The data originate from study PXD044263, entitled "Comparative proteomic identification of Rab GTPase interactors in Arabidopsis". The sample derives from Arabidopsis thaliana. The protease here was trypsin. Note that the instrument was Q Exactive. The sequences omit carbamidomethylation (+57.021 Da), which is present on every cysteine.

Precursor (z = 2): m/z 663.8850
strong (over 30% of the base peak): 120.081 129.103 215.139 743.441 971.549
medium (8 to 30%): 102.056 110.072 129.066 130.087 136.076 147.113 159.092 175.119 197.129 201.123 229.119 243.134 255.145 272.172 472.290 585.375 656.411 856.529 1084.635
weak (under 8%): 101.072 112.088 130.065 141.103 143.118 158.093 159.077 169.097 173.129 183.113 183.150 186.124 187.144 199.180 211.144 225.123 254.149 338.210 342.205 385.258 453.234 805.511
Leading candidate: EILDLSALSLPR
Confidence in the match: 0.99
Alternatives: -
Mass error: -0.0 ppm
Share of listed intensity explained: 67%
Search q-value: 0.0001
Fragment annotation:
102.056 → a1+
112.088 → imm(R-NH3)
158.093 → y1-NH3+
159.077 → int(SA)
173.129 → int(LS-CO)
175.119 → y1+
183.113 → int(LS-H2O)
183.150 → int(LP-CO)
201.123 → int(LS)
211.144 → int(LP)
215.139 → a2+
225.123 → b2-H2O+
229.119 → int(LD)
243.134 → b2+
255.145 → y2-NH3+
272.172 → y2+
338.210 → b3-H2O+
342.205 → int(ILD)
385.258 → y3+
453.234 → b4-H2O+
472.290 → y4+
585.375 → y5+
656.411 → y6+
743.441 → y7+
856.529 → y8+
971.549 → y9+
1084.635 → y10+